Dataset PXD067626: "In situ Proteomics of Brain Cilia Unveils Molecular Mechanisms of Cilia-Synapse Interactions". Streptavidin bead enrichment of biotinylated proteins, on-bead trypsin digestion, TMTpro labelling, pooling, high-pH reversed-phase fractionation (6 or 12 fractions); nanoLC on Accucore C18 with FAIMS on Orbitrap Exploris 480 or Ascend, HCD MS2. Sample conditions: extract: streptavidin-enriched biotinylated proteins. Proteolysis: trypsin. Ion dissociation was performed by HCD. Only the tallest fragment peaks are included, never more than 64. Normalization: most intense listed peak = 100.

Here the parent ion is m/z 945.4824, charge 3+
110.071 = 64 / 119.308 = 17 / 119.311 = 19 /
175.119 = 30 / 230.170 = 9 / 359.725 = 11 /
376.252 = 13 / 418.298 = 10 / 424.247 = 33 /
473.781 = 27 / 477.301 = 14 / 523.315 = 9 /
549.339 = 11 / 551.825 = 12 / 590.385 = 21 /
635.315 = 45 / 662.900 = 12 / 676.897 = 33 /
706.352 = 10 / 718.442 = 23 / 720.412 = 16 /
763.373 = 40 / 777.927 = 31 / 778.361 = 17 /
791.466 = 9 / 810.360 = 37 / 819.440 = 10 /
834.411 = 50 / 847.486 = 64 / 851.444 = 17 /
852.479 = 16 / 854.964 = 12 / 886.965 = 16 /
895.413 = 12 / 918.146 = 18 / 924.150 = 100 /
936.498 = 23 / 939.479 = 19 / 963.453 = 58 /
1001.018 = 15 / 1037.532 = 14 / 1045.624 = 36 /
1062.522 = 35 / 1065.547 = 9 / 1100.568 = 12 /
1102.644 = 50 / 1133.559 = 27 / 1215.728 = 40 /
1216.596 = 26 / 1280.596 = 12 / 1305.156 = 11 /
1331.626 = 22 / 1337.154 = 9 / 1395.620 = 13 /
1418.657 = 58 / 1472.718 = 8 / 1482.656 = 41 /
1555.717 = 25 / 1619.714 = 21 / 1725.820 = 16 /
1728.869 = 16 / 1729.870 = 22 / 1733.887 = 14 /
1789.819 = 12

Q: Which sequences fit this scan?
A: [TMTpro]-ATLQEVVGLHSDM[Oxidation]AVEAGAPYAER
Conf.: near certain, 99%

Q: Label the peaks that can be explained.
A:
* 110.07 = immonium H
* 175.12 = y1
* 376.25 = b1
* 477.30 = b2
* 590.39 = b3
* 635.32 = y5
* 676.90 = b10(2+)
* 706.35 = y6
* 718.44 = b4
* 720.41 = b11(2+)
* 763.37 = y7
* 777.93 = b12(2+)
* 778.36 = y15-CH4SO(2+)
* 810.36 = y15(2+)
* 834.41 = y8
* 847.49 = b5
* 851.44 = b13(2+)
* 886.97 = b14(2+)
* 895.41 = y17(2+)
* 924.15 = precursor-CH4SO(3+)
* 936.50 = b15(2+)
* 939.48 = precursor-H2O(3+)
* 963.45 = y9
* 1001.02 = b16(2+)
* 1045.62 = b7
* 1062.52 = y10
* 1100.57 = b19(2+)
* 1102.64 = b8
* 1133.56 = y11
* 1215.73 = b9
* 1216.60 = y12-CH4SO
* 1280.60 = y12
* 1331.63 = y13-CH4SO
* 1395.62 = y13
* 1418.66 = y14-CH4SO
* 1482.66 = y14
* 1555.72 = y15-CH4SO
* 1619.71 = y15
* 1725.82 = y17-CH4SO
* 1789.82 = y17

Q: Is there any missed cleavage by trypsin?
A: Missed sites: 0.

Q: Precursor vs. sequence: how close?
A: The calculated m/z is 945.4820, so the error is +0.4 ppm.

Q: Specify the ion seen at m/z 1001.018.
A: m/z 1001.018 is assigned as b16(2+), that is, the first 16 residues (ATLQEVVGLHSDMAVE), charge 2+.